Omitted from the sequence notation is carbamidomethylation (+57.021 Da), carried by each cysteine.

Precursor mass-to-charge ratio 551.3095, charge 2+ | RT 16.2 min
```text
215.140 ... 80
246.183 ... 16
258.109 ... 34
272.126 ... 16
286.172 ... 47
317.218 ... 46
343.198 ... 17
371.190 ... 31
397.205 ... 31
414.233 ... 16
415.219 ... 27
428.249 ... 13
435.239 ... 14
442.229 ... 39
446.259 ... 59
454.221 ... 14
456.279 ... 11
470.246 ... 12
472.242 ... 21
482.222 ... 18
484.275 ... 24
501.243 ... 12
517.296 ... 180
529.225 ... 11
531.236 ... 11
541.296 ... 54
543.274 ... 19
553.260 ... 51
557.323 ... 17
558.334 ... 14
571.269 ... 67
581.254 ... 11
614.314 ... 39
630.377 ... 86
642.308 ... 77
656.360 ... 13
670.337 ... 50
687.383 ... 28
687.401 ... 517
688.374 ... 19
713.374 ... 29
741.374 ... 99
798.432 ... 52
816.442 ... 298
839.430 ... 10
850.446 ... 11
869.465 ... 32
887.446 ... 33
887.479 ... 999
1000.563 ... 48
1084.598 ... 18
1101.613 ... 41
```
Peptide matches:
#1 TLAEGLAEAVK | 99%
Modifications: none
Precursor error: -3.0 ppm
Explained intensity: 76%
Bonds covered: 9 of 10
Protein's organism: Akkermansia muciniphila
What each peak is: 215.140 b2 | 246.183 y2 | 258.109 internal AEG | 286.172 b3 | 317.218 y3 | 371.190 internal LAEG | 397.205 b4-H2O | 415.219 b4 | 428.249 y4-H2O | 435.239 y9-H2O++ | 446.259 y4 | 472.242 b5 | 517.296 y5 | 630.377 y6 | 656.360 b7 | 687.401 y7 | 798.432 y8-H2O | 816.442 y8 | 869.465 y9-H2O | 887.479 y9 | 1000.563 y10 | 1101.613 p

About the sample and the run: This sample is of Akkermansia muciniphila ATCC BAA-835 origin. Conditions of this sample: strain: ATCC BAA-835; treatment: monoculture; medium: BHI base medium; material: cell pellet; time: 24 h. Peptides were generated by digestion with trypsin. Source instrument: timsTOF Pro.